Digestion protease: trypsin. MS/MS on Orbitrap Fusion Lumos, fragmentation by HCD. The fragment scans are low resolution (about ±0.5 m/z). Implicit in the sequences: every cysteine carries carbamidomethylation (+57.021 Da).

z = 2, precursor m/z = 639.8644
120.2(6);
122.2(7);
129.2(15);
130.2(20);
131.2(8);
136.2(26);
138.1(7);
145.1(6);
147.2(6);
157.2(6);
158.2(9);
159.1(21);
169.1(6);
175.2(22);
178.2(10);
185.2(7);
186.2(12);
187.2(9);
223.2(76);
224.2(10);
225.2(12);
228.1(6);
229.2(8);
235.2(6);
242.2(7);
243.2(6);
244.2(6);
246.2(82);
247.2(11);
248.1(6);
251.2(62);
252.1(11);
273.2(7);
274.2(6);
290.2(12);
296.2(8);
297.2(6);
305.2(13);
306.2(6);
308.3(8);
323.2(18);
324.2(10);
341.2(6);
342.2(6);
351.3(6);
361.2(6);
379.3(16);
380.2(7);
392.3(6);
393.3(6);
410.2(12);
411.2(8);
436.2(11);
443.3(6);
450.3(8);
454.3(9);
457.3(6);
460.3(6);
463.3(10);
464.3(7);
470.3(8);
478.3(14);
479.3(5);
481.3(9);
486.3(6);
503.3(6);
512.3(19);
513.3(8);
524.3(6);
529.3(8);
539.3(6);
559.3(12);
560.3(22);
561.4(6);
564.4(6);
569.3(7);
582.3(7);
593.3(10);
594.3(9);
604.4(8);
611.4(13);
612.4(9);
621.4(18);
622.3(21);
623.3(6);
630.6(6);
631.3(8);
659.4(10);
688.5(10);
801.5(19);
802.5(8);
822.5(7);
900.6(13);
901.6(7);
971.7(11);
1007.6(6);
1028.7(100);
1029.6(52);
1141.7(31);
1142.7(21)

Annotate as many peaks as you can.
y(10) (1028.7), y(2) (246.2), a(2) (223.2), b(2) (251.2), y(10) isotope (1029.6), y(11) (1141.7), y(1) (175.2), y(11) isotope (1142.7), y(7) (801.5), b(4) (379.3), b(5) (478.3), y(8) (900.6), y(5) (559.3), b(3)-H2O (290.2), y(9) (971.7), y(6) (688.5), y(1)-NH3 (158.2), a(5) (450.3), y(2)-NH3 (229.2), b(3) (308.3), y(7) isotope (802.5), y(8) isotope (901.6), y(9)^2 (486.3), y(2)-H2O (228.1), y(1)-H2O (157.2), y(4)-NH3 (443.3), a(4) (351.3), b(5) isotope (479.3)

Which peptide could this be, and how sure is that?
1) HLGAVIEVVDAR	99%

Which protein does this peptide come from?
Adenylate kinase, putative (1F7.200, Q586D5), residues 229 to 240.

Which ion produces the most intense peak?
You are looking at y(10) at m/z 1028.7, which corresponds to the last 10 residues (GAVIEVVDAR), charge 1+.